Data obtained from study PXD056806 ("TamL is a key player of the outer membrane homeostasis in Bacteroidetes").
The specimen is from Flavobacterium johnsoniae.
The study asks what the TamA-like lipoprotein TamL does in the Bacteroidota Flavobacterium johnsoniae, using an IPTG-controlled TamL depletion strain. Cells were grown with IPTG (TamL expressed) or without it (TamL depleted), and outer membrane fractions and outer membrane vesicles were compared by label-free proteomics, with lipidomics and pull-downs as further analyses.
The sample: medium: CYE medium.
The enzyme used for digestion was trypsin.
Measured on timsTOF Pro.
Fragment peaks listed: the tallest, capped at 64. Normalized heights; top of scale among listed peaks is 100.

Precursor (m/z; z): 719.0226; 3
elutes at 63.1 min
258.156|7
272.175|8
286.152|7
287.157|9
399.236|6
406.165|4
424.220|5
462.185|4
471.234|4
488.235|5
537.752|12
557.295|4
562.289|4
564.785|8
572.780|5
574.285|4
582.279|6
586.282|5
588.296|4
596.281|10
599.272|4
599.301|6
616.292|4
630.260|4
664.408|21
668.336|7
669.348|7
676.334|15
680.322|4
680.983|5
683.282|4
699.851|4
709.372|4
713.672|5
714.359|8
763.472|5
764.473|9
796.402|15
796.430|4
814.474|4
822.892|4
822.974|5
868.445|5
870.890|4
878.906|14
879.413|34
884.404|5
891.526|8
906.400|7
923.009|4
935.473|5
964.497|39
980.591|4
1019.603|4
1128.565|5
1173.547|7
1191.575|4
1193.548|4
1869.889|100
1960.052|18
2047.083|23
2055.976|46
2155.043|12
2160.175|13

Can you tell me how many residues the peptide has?
Peptide length = 19 residues.

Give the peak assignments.
258.156 -> a2; 286.152 -> b2; 399.236 -> b3; 424.220 -> y4; 471.234 -> b7++; 596.281 -> b9++; 599.272 -> y12-NH3++; 668.336 -> y6; 676.334 -> y13++; 680.322 -> b11++; 796.402 -> y8; 878.906 -> y16++; 964.497 -> y10; 1173.547 -> b9-H2O; 1191.575 -> b9; 1869.889 -> y17; 2055.976 -> y18; 2155.043 -> precursor

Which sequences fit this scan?
VWINQYHSYPAGAPFGGYK - 0.99

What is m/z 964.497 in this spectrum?
The ion y10 gives the peak at m/z 964.497; it corresponds to the last 10 residues (PAGAPFGGYK), charge 1+.

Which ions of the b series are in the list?
b2, b3, b7, b9 and b11.